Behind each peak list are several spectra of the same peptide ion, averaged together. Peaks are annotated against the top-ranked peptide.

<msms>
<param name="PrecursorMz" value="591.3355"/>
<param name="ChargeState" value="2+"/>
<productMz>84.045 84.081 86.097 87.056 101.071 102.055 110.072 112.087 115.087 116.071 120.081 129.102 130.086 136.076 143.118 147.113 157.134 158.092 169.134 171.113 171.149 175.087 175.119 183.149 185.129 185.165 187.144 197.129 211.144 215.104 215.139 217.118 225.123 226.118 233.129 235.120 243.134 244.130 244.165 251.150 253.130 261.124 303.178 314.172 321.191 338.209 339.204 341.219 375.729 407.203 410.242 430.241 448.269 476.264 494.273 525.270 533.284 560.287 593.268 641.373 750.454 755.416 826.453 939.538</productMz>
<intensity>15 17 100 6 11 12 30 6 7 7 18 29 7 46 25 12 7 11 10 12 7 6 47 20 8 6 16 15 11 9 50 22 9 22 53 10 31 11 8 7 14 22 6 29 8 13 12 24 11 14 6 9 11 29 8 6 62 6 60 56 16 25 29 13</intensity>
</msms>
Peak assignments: [(86.097, "immonium L/I"), (641.373, "y(5)+"), (215.139, "a(2)+"), (175.119, "y(1)+"), (243.134, "b(2)+"), (826.453, "y(7)+"), (755.416, "y(6)+"), (84.045, "immonium E-H2O"), (939.538, "y(8)+"), (338.209, "b(3)-H2O+"), (339.204, "internal PQI"), (102.055, "a(1)+"), (158.092, "y(1)-NH3+"), (101.071, "immonium Q"), (225.123, "b(2)-H2O+"), (321.191, "y(5)++"), (87.056, "immonium N"), (112.087, "immonium R-NH3"), (303.178, "y(2)+")]
Sequence: ELLANPQIQR
Estimated probability: 99%
Also possible: none
Mods: none
Chemical formula: C51H88N16O16
Explained intensity: 37%
Protein: ATP-dependent DNA helicase YoaA (yoaA, P76257)
Order not shown by the fragments: E1-L2, P6-I8

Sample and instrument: The analysed material came from Escherichia coli. Frag. method: HCD.